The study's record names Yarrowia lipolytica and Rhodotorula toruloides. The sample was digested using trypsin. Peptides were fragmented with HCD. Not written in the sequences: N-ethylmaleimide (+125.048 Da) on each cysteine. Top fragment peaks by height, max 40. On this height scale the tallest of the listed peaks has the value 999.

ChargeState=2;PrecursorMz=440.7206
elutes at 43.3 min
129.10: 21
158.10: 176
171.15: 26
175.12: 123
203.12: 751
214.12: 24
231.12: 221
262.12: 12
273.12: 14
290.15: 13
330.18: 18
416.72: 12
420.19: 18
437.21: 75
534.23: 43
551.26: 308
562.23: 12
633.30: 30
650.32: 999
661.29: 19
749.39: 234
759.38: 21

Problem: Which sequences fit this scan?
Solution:
1) MVVNFDR, 0.99

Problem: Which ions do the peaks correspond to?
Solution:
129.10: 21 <none>
158.10: 176 <none>
171.15: 26 <none>
175.12: 123 <y_1>
203.12: 751 <a_2>
214.12: 24 <internal VN>
231.12: 221 <b_2>
262.12: 12 <internal NF>
273.12: 14 <y_2-NH3>
290.15: 13 <y_2>
330.18: 18 <b_3>
416.72: 12 <none>
420.19: 18 <y_3-NH3>
437.21: 75 <y_3>
534.23: 43 <y_4-NH3>
551.26: 308 <y_4>
562.23: 12 <none>
633.30: 30 <y_5-NH3>
650.32: 999 <y_5>
661.29: 19 <none>
749.39: 234 <y_6>
759.38: 21 <none>

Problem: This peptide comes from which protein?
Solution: NAD-specific glutamate dehydrogenase (RHTO0S_09e04830g, A0A061B3U6, Rhodotorula toruloides), residues 765 to 771; the same sequence is also encoded elsewhere (other genes: 2).

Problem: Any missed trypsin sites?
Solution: No missed cleavages.

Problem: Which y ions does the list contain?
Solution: y1, y2, y3, y4, y5 and y6.

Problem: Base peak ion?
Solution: The peak at m/z 650.32 comes from y_5, that is, the last 5 residues (VNFDR), charge 1+.